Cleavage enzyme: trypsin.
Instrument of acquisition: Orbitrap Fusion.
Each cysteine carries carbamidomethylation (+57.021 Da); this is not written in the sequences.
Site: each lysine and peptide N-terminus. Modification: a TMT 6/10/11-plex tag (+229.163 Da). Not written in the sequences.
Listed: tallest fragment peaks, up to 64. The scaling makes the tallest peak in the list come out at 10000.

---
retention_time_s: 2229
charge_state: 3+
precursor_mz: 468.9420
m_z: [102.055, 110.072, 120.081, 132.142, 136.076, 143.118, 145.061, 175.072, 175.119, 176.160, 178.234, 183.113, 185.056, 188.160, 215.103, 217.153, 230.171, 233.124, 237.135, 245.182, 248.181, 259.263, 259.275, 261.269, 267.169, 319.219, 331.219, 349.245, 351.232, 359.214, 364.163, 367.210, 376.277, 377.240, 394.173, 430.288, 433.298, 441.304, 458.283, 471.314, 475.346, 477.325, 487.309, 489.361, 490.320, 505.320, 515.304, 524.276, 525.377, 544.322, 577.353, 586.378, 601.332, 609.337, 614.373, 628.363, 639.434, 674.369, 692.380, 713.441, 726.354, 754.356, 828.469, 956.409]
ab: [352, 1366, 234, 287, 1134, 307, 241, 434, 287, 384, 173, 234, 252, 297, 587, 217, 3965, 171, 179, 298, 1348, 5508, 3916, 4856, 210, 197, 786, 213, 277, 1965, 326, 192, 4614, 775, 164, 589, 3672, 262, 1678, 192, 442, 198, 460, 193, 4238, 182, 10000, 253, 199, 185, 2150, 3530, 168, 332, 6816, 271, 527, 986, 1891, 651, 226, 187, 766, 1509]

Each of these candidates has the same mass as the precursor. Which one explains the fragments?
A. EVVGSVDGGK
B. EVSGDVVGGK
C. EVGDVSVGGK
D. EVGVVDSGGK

Answer: D
b and y ions with a match: 7 for A, 6 for B, 7 for C and 12 for D.

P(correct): 0.99
Annotated peaks: imm. E (102.055), int SG (145.061), int VD (215.103), y2++ (217.153), intact tag (230.171), a1 (331.219), b1 (359.214), y1 (376.277), a2 (430.288), y2 (433.298), b2 (458.283), a3 (487.309), y3 (490.320), b3 (515.304), y4 (577.353), a4 (586.378), b4 (614.373), y5-H2O (674.369), y5 (692.380), b5 (713.441), b6 (828.469)